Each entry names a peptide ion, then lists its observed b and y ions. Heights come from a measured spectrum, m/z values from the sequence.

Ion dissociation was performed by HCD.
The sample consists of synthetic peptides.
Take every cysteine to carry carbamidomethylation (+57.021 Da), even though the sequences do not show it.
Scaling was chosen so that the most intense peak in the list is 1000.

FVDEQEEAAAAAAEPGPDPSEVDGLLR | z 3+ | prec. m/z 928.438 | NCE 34
175.1190,79 y1
247.1441,35 b2
288.2030,27 y2
362.1711,29 b3
401.2871,6 y3
458.3085,295 y4
491.2137,16 b4
493.2693,104 y9++
550.7828,9 y10++
573.3355,52 y5
599.3091,66 y11++
619.2722,25 b5
627.8199,61 y12++
672.4039,65 y6
676.3463,452 y13++
748.3148,29 b6
776.3861,5 y15++
801.4465,49 y7
877.3574,46 b7
888.4785,58 y8
948.3945,105 b8
985.5313,1000 y9
1019.4316,161 b9
1090.4688,119 b10
1100.5582,56 y10
1161.5059,56 b11
1197.6110,112 y11
1232.5430,16 b12
1254.6324,124 y12
1303.5801,22 b13
1351.6852,593 y13
1480.7278,21 y14
1551.7649,11 y15

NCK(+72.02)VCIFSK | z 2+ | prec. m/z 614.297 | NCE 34
147.1128,706 y1
234.1448,773 y2
381.2133,1000 y3
494.2973,291 y4

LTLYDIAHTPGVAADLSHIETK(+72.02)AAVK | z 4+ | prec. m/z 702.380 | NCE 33
147.1128,306 y1
215.1390,617 b2
246.1812,245 y2
317.2183,119 y3
328.2231,30 b3
388.2554,152 y4
534.8060,233 y9++
578.3220,158 y10++
588.3715,67 y5
593.6597,59 y17+++
606.3134,40 b5
634.8641,120 y11++
673.0286,62 y19+++
689.4192,139 y6
692.3776,80 y12++
727.8961,82 y13++
734.4023,53 y21+++
763.4147,166 y14++
772.7446,130 y22+++
812.9489,41 y15++
818.4618,460 y7
827.0991,281 y23+++
841.4596,105 y16++
854.4464,37 b24+++
864.7938,248 y24+++
887.4692,58 b25+++
889.9860,1000 y17++
898.4763,116 y25+++
931.5459,403 y8
940.5098,390 y18++
1009.0393,199 y19++
1044.5579,104 y20++
1068.6047,238 y9
1155.6368,211 y10
1158.6133,72 y22++
1383.7478,73 y12
1454.7849,60 y13
1525.8220,62 y14
1778.9647,67 y17

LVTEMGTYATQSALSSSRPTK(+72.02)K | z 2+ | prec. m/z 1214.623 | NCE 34
213.1598,303 b2
314.2074,176 b3
443.2500,239 b4
545.3293,168 y4
788.4625,179 y6
875.4945,200 y7
962.5266,748 y8
1075.6106,412 y9
1146.6477,346 y10
1233.6797,760 y11
1361.7383,480 y12
1462.7860,1000 y13
1533.8231,896 y14
1696.8865,417 y15
1854.9556,597 y17